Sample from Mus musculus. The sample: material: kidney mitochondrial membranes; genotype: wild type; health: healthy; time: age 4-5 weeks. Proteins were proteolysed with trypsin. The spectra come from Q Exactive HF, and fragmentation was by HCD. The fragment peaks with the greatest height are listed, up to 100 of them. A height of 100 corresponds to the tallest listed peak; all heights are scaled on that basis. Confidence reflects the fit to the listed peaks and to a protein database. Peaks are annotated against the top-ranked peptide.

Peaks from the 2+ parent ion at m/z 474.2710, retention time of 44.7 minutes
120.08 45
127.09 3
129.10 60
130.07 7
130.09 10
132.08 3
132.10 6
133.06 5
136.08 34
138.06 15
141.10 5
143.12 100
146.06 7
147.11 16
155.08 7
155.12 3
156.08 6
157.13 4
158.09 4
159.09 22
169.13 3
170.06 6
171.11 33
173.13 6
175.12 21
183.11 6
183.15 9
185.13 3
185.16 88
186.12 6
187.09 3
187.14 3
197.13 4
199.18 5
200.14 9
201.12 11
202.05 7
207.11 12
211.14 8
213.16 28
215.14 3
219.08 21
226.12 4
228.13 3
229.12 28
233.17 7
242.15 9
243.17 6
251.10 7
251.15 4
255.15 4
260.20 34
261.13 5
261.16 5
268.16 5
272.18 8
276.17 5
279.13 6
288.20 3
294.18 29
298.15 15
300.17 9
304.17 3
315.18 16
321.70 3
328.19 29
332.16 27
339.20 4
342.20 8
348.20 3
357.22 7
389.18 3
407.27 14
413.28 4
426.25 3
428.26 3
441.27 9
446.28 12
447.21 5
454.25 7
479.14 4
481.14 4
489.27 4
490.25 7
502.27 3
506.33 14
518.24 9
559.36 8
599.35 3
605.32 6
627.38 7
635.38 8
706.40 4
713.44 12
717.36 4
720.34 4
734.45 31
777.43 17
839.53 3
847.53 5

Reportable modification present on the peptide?
Yes, this peptide carries oxidation on M4.

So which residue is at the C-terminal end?
Residue: leucine or isoleucine (L/I).

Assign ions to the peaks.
[(132.10, "y1"), (143.12, "a2"), (159.09, "W immonium"), (171.11, "b2"), (242.15, "b3"), (243.17, "y2-NH3"), (260.20, "y2"), (332.16, "int. AM[Oxidation]L"), (389.18, "b4"), (428.26, "y3-H2O"), (446.28, "y3"), (447.21, "int. M[Oxidation]LW"), (502.27, "b5"), (518.24, "int. AM[Oxidation]LW"), (559.36, "y4"), (706.40, "y5"), (713.44, "y6-CH4SO"), (777.43, "y6")]

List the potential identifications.
AVAM[Oxidation]LWKL
Confidence in the match: confident

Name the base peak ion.
The ion a2 accounts for m/z 143.12: the first 2 residues (AV), charge 1+, minus CO.